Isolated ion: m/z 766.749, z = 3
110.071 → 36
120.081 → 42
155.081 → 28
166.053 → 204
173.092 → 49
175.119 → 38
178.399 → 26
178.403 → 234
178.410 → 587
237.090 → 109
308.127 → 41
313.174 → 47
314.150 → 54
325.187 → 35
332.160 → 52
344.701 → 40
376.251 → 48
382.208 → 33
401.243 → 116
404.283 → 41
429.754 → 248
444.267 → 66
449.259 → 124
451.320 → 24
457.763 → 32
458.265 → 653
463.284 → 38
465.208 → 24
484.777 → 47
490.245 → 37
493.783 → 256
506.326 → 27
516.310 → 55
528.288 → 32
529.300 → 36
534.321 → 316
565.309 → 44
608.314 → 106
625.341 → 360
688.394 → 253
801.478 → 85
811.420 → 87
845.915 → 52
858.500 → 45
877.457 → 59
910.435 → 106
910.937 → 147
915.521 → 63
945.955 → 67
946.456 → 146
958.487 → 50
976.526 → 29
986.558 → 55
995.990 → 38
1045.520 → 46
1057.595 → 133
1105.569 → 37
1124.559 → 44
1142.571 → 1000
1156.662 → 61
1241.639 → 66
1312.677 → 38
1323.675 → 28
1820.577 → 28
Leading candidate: [TMTpro]-ASAPGLGGAAVPSFWPPNAAR [99%]
Elemental formula: C99[13C]7H161N27[15N]2O28
Bonds covered: 16 of 20
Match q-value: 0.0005
Protein: Fumarate hydratase, mitochondrial (FH, P07954)
Position in protein: 23-43
Organism: Homo sapiens
Neutral mass: 2297.225 Da
Specificity: one end was not made by the enzyme
Order not fixed by the main ion series: P4-G5, P17-A20
Peak assignments:
mz,ion
175.119,y1
528.288,y5
625.341,y6
313.174,y6++
811.420,y7
958.487,y8
1045.520,y9
1142.571,y10
1241.639,y11
1312.677,y12
376.251,b1
463.284,b2
534.321,b3
688.394,b5
801.478,b6
858.500,b7
915.521,b8
986.558,b9
1057.595,b10
1156.662,b11
608.314,y6-NH3
1124.559,y10-H2O
516.310,b3-H2O
506.326,a3
155.081,int(PG)
314.150,int(PSF-H2O)
325.187,int(PGLG)
332.160,int(PSF)
382.208,int(PGLGG)
120.081,immonium F

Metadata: Organism: Homo sapiens. The digestion used trypsin. Instrument: Orbitrap Fusion Lumos, HCD.